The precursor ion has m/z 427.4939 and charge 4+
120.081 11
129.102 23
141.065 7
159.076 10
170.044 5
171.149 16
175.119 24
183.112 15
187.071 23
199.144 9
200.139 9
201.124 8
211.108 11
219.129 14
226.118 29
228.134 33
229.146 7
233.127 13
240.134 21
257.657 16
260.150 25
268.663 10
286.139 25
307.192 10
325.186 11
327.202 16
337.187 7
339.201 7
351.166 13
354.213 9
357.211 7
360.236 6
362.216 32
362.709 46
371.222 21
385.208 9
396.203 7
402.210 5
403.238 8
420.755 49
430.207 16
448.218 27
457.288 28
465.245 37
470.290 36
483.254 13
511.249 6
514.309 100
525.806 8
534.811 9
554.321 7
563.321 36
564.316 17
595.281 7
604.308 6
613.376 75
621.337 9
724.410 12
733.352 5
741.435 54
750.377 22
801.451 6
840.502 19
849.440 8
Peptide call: EKPQVGEVVQVGPGKR (prob. 0.99)
Share of listed intensity explained: 77%; Residues the ladder does not order: E1-Q4, G14-K15
Matched peaks:
175.119: y1
360.236: y3
457.288: y4
229.146: y4++
514.309: y5
257.657: y5++
613.376: y6
307.192: y6++
741.435: y7
371.222: y7++
840.502: y8
420.755: y8++
470.290: y9++
534.811: y10++
563.321: y11++
483.254: b4
724.410: y7-NH3
362.709: y7-NH3++
525.806: y10-H2O++
554.321: y11-H2O++
240.134: b2-H2O
337.187: b3-H2O
465.245: b4-H2O
233.127: b4-H2O++
564.316: b5-H2O
621.337: b6-H2O
750.377: b7-H2O
849.440: b8-H2O
327.202: a3
159.076: int. GE-CO
171.149: int. VV-CO
187.071: int. GE
199.144: int. VV
200.139: int. QV-CO
226.118: int. PQ
228.134: int. QV
286.139: int. VGE
325.186: int. PQV
354.213: int. KPQ
385.208: int. VGEV
511.249: int. PQVGE

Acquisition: Sample conditions: organism: Synechococcus; treatment: cyanophage infection. Digest: trypsin. The measurements used Q Exactive as the mass spectrometer and HCD for fragmentation.